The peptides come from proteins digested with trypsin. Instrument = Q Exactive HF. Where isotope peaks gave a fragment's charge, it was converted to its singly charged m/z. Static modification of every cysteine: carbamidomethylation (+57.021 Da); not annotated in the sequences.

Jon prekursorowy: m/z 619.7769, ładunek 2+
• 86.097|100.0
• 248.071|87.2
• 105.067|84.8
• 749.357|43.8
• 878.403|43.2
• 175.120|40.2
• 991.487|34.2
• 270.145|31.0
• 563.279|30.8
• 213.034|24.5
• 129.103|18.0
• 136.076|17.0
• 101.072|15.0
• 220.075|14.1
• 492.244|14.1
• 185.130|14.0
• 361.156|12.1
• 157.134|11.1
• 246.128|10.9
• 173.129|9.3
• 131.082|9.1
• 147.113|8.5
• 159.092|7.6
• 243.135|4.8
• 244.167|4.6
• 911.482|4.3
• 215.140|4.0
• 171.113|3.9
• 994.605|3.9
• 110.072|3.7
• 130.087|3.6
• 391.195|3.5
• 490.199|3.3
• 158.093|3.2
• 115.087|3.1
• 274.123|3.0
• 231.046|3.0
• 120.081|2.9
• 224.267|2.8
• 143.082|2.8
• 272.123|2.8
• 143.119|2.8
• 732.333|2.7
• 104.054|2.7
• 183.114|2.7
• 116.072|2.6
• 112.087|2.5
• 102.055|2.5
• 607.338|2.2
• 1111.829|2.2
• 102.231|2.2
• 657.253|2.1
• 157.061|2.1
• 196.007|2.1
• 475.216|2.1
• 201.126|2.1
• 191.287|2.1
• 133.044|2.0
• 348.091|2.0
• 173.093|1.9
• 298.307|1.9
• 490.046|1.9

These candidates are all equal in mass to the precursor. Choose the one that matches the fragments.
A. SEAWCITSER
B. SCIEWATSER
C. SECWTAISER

B, sequence SCIEWATSER. The number of matched b and y ions is 3 for A, 10 for B and 2 for C.

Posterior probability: 0.99
Ion assignments: 86.097 imm(L/I); 248.071 b2; 749.357 y6; 878.403 y7; 175.120 y1; 991.487 y8; 563.279 y5; 220.075 a2; 492.244 y4; 361.156 b3; 246.128 CI-28 internal; 159.092 imm(W); 243.135 IE internal; 215.140 IE-28 internal; 391.195 y3; 490.199 b4; 158.093 y1-17; 274.123 CI internal; 732.333 y6-17; 112.087 imm(R-17); 102.055 imm(E); 475.216 y4-17; 133.044 imm(C(cam)); 173.093 AT internal